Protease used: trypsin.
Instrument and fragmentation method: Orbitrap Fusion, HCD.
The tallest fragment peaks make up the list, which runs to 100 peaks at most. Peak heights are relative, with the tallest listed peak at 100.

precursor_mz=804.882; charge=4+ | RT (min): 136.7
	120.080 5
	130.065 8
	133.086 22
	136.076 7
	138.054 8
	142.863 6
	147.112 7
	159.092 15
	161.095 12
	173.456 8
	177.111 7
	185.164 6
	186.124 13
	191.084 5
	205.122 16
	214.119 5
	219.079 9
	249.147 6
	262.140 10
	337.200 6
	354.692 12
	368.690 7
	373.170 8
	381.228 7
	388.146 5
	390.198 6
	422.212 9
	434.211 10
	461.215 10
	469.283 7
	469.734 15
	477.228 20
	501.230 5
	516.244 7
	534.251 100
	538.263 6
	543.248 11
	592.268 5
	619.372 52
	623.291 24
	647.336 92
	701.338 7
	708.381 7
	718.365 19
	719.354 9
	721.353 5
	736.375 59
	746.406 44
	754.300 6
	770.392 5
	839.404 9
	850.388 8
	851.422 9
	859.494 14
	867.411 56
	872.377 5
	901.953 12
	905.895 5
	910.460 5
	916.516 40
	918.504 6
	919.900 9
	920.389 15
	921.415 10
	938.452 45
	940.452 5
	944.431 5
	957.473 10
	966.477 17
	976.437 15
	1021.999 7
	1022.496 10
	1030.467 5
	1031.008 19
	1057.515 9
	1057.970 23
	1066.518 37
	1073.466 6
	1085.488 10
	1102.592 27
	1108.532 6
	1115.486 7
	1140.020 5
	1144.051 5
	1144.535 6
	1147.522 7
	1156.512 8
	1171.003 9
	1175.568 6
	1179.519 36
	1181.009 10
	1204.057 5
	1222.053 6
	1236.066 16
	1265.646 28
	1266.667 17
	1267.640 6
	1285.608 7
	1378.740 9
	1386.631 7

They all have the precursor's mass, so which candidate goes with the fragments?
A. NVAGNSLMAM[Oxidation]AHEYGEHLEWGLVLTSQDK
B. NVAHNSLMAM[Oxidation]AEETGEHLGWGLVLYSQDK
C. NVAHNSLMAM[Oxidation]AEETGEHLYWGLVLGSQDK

Candidate C. A count of matched b and y ions gives 6 for A, 27 for B and 37 for C.

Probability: 99%
Peak labels: 534.25 -> y5 | 647.34 -> y6 | 736.38 -> b7 | 867.41 -> b8 | 938.45 -> b9 | 746.41 -> y7 | 916.52 -> y9 | 1066.52 -> y19++ | 1179.52 -> b21++ | 1265.65 -> y11 | 1102.59 -> y10 | 623.29 -> b6 | 1057.97 -> b19++ | 477.23 -> y4 | 1031.01 -> y18++ | 718.37 -> b7-H2O | 966.48 -> y17++ | 1236.07 -> b22++ | 469.73 -> b9++ | 159.09 -> imm. W | 976.44 -> b18++ | 859.49 -> y8 | 186.12 -> a2 | 901.95 -> y16++ | 543.25 -> b10++ | 1085.49 -> b10 | 1022.50 -> y18-NH3++ | 957.47 -> y17-H2O++ | 262.14 -> y2 | 434.21 -> b8++ | 921.42 -> b9-NH3 | 461.22 -> b9-NH3++ | 719.35 -> b7-NH3 | 422.21 -> b4 | 851.42 -> y15++ | 219.08 -> int AM[Oxidation] | 1057.52 -> y19-H2O++ | 1378.74 -> y12 | 919.90 -> b17++ | 1171.00 -> b21-NH3++ | 1156.51 -> b11 | 373.17 -> y3-NH3 | 850.39 -> b8-NH3 | 1022.00 -> y18-H2O++ | 516.24 -> y5-H2O | 708.38 -> a7 | 136.08 -> imm. Y | 147.11 -> y1 | 1285.61 -> b23++ | 368.69 -> b7++ | 390.20 -> y3 | 1175.57 -> y21++ | 191.08 -> int AM[Oxidation]-CO | 1140.02 -> y20++ | 388.15 -> int GSQD | 910.46 -> a9 | 214.12 -> b2